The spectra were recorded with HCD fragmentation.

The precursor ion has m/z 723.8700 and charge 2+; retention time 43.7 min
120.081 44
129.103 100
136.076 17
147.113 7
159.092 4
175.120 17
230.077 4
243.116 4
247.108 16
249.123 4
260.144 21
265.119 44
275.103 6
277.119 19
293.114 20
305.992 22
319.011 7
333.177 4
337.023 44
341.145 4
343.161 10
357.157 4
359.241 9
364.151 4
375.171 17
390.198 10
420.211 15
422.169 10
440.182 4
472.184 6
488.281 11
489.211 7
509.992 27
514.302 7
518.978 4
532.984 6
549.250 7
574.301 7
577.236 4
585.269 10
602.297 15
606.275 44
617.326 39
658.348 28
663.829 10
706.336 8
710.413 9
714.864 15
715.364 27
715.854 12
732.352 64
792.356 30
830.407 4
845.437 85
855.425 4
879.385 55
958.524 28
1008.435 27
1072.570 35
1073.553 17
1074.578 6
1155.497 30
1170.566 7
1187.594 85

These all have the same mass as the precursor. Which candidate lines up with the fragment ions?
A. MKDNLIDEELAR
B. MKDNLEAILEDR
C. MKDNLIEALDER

A fits best.

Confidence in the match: near certain
Annotation: 845.437 -> y7+, 1187.594 -> y10+, 732.352 -> y6+, 617.326 -> y5+, 1072.570 -> y9+, 958.524 -> y8+, 658.348 -> y11++, 715.364 -> parent-NH3++, 260.144 -> b2+, 175.120 -> y1+, 375.171 -> b3+, 602.297 -> b5+, 714.864 -> parent-H2O++, 488.281 -> y4+, 343.161 -> internal DNL, 585.269 -> b5-NH3+, 359.241 -> y3+, 1170.566 -> y10-NH3+, 574.301 -> a5+, 489.211 -> b4+, 472.184 -> b4-NH3+, 830.407 -> b7+, 243.116 -> b2-NH3+, 230.077 -> internal DN, 357.157 -> b3-H2O+
Likely co-fragmented peptide: EYFESWGESGEK, charge 2, m/z 724.31; its peaks: 147.113 -> y1+, 293.114 -> b2+, 333.177 -> y3+, 420.211 -> y4+, 440.182 -> b3+, 549.250 -> y5+, 606.275 -> y6+, 792.356 -> y7+, 879.385 -> y8+, 1008.435 -> y9+, 1155.497 -> y10+